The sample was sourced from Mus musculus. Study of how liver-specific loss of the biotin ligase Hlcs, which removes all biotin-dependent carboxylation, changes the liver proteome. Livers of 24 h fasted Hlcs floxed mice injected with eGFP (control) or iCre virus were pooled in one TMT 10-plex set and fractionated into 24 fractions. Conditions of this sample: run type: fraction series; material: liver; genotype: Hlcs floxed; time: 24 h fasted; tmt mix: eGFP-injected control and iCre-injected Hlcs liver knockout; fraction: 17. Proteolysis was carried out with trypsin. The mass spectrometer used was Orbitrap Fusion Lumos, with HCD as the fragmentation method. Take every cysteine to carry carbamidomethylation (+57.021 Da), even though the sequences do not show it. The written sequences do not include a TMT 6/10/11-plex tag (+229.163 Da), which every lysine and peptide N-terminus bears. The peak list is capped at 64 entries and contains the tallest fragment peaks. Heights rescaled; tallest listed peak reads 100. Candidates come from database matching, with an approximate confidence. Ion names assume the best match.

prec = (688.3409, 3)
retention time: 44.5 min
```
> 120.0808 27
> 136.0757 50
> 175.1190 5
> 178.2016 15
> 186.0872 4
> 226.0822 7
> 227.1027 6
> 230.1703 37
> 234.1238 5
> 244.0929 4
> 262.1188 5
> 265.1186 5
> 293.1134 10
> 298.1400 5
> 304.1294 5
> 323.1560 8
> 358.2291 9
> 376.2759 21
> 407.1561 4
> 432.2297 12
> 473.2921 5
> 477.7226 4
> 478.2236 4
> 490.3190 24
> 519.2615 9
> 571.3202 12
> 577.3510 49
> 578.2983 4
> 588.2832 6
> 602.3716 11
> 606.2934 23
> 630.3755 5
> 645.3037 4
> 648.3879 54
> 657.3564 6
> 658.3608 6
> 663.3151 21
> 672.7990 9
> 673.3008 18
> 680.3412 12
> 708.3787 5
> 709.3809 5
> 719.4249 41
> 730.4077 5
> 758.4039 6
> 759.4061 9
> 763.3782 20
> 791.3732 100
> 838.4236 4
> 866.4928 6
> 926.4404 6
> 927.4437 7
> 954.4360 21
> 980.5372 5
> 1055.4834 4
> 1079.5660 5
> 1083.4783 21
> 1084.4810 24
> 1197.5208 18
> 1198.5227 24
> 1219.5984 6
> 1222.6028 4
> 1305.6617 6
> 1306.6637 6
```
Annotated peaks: 376.28 y1 +K; 490.32 y2 +N; 577.35 y3 +S; 648.39 y4 +A; 719.42 y5 +A; 866.49 y6 +F; 980.54 y7 +N; 432.23 b2 +SD; 519.26 b3 +S; 606.29 b4 +S; 663.32 b5 +G; 791.37 b6 +Q; 954.44 b7 +Y; 1083.48 b8 +E; 1197.52 b9 +N; 473.29 y2-NH3; 630.38 y4-H2O; 588.28 b4-H2O; 645.30 b5-H2O; 578.30 a4; 763.38 a6; 926.44 a7; 1055.48 a8; 186.09 int. GQ; 226.08 int. EN-H2O; 234.12 int. NF-CO; 244.09 int. EN; 262.12 int. NF; 265.12 int. YE-CO; 293.11 int. YE; 407.16 int. YEN; 120.08 imm F; 136.08 imm Y; 230.17 tag ion; 927.44 a7 iso1; 1084.48 b8 iso1; 1198.52 b9 iso1
Call: SDSSGQYENFAASNK, 99%
Formula: C82[13C]8H137N21[15N]2O32
Precursor error: -0.0 ppm
Intensity explained: 78%
Bond coverage: 13 of 14
Species: Mus musculus
Residues whose order the peaks leave open: S1-D2